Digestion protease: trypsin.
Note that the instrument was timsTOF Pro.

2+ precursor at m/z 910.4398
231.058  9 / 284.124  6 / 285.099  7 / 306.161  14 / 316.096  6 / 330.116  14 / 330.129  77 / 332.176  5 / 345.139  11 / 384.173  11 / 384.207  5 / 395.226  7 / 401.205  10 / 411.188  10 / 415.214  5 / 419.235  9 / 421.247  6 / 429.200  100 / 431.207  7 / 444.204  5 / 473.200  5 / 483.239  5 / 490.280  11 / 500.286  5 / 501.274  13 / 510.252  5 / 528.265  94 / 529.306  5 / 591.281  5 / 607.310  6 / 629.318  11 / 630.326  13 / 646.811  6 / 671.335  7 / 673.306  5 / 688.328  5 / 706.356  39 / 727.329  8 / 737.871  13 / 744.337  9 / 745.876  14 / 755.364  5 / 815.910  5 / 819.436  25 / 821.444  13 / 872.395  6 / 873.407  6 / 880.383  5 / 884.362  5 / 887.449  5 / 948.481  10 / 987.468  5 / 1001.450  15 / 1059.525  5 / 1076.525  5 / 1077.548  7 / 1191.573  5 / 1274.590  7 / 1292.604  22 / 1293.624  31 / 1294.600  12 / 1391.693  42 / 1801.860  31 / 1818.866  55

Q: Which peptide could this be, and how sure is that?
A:
  N(deam)DVVVTDQELTDAIMR 99%

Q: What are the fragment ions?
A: 306.161 -> y2 | 490.280 -> y4 | 706.356 -> y6 | 819.436 -> y7 | 948.481 -> y8 | 1076.525 -> y9 | 1191.573 -> y10 | 1292.604 -> y11 | 646.811 -> y11(2+) | 1391.693 -> y12 | 745.876 -> y13(2+) | 231.058 -> b2 | 330.129 -> b3 | 429.200 -> b4 | 528.265 -> b5 | 629.318 -> b6 | 744.337 -> b7 | 872.395 -> b8 | 1001.450 -> b9 | 1059.525 -> y9-17 | 1274.590 -> y11-18 | 411.188 -> b4-18 | 510.252 -> b5-18 | 401.205 -> a4 | 345.139 -> TDQ internal

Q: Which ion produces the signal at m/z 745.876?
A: The peak at m/z 745.876 is the ion y13(2+), which here means the last 13 residues (VVTDQELTDAIMR), charge 2+.